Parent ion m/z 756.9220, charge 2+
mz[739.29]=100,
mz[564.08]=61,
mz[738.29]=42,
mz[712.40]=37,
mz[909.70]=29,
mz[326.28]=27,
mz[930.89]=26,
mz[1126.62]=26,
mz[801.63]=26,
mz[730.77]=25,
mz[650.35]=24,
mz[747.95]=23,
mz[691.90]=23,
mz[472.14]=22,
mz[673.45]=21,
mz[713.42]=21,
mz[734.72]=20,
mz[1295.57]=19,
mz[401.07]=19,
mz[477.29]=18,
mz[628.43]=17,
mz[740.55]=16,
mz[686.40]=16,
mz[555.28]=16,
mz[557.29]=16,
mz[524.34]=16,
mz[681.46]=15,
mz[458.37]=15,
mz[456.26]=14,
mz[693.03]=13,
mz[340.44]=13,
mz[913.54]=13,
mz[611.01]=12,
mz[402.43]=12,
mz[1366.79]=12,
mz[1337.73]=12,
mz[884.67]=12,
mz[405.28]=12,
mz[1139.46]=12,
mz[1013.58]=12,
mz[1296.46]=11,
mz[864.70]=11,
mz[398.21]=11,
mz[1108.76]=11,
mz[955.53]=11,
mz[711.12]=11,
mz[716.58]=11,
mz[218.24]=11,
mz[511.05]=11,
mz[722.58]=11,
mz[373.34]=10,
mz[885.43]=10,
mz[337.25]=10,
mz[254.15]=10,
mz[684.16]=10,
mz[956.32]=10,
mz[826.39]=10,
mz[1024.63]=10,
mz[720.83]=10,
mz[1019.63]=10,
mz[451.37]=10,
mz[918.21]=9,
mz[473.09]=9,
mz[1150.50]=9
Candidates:
1. GTLDPVEKALRDAK, very high, 99%
Mods: none | Formula: C65H113N19O22 | Matched intensity: 29% | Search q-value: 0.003 | Source protein: Heat shock cognate 71 kDa protein (Hspa8, P63017) | Residues: 312-325 | Measured neutral mass: 1511.829 Da
Fragment assignments:
m/z 218.24: y2
m/z 254.15: b3-H2O
m/z 456.26: a5 or b9++
m/z 555.28: a6
m/z 564.08: y10++
m/z 673.45: y6
m/z 712.40: b7
m/z 713.42: b7 iso1
m/z 747.95: precursor-H2O++
m/z 801.63: y7
m/z 913.54: y8-NH3
m/z 1024.63: b10
m/z 1126.62: y10
m/z 1295.57: b12
m/z 1296.46: b12 iso1
m/z 1366.79: b13

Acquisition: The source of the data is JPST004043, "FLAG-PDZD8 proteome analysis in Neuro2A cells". Source organism: Mus musculus. Sample details: strain: Neuro2A; material: anti-FLAG immunoprecipitate from whole cell extract; extract: anti-FLAG affinity purification, SDS-PAGE. The protease here was trypsin. Source instrument: LTQ Orbitrap. Expect fragment mass errors of up to 0.5 m/z.